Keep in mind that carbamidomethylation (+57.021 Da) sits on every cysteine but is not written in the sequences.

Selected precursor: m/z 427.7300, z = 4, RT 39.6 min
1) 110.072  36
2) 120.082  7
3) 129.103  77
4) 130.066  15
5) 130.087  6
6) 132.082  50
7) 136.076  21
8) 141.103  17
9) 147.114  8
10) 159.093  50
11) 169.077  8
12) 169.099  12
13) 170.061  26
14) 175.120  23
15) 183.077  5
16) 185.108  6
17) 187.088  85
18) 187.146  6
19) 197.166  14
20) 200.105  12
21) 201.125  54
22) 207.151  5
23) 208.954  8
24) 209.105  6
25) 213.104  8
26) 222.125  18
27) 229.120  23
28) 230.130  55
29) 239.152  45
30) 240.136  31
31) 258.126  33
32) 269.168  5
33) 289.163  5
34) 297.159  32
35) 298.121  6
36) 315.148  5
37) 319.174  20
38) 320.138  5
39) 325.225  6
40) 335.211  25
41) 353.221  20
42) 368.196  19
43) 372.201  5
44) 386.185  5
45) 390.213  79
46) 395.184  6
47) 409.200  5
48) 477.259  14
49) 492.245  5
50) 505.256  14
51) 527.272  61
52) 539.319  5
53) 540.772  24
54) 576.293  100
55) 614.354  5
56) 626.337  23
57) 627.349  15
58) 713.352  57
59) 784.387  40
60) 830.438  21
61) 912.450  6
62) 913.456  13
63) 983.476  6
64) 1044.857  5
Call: CLLKLPAQAHWASGR (0.90)
Elemental formula: C76H122N24O19S; Theoretical neutral mass: 1706.9039 Da; Precursor error: -7.6 ppm; Matched intensity: 36%; Backbone bonds with an ion: 9 of 14; Order taken from the database: C1-L5, S13-G14
Peaks accounted for: 175.120 is y1, 319.174 is y3, 390.213 is y4, 576.293 is y5, 713.352 is y6, 784.387 is y7, 912.450 is y8, 983.476 is y9, 492.245 is y9^2, 540.772 is y10^2, 372.201 is y4-H2O, 297.159 is int. PAQ, 368.196 is int. PAQA, 395.184 is int. AHW, 505.256 is int. PAQAH, 110.072 is imm. H, 159.093 is imm. W

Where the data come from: Organism(s): Homo sapiens. Protease for the digest: trypsin. Precursor fragmentation: HCD.